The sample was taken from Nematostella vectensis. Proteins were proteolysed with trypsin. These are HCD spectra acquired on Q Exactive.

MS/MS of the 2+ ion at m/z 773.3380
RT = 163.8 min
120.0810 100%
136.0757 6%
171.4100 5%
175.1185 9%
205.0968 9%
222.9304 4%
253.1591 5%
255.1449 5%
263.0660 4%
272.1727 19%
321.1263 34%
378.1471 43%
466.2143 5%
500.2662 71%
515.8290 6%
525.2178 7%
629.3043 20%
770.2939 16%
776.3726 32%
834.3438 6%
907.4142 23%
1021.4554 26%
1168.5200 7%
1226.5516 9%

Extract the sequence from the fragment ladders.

Precursor m/z 773.3380, charge 2+, neutral mass 1544.661 Da.

y series read C-terminus first; origin at water plus a proton (19.018):
y1 175.1185: +156.1007 = R
y2 272.1727: +97.0542 = P
y4 500.2662: +228.0935 = possibly D + L/I, or E + V, or M + P, or N + N
y5 629.3043: +129.0381 = E
y6 776.3726: +147.0683 = F
y7 907.4142: +131.0416 = M
y8 1021.4554: +114.0412 = N
y9 1168.5200: +147.0646 = F
From the last y ion up to MH+: 377.15 = a gap, left open

Here is the b series, read from the N-terminus and starting from a proton (1.007):
b 321.1263: +320.1190 = a gap, left open
b 378.1471: +57.0208 = G
b 525.2178: +147.0707 = F
b 770.2939: +245.0761 = possibly M + N

Partial sequence: (320.1190 Da)GFNMFE(228.0935 Da)PR.

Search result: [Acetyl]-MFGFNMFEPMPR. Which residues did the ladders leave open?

- [Acetyl]-MF: calculated 320.119, observed 320.1190
- PM: calculated 228.093, observed 228.0935
Its calculated mass is 1544.661 Da, and the precursor gives 1544.661.

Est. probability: 99%
Peak identities:
175.1185 → y1
272.1727 → y2
500.2662 → y4
629.3043 → y5
776.3726 → y6
907.4142 → y7
1021.4554 → y8
1168.5200 → y9
321.1263 → b2
378.1471 → b3
525.2178 → b4
770.2939 → b6
255.1449 → y2-NH3
205.0968 → FG internal
120.0810 → imm F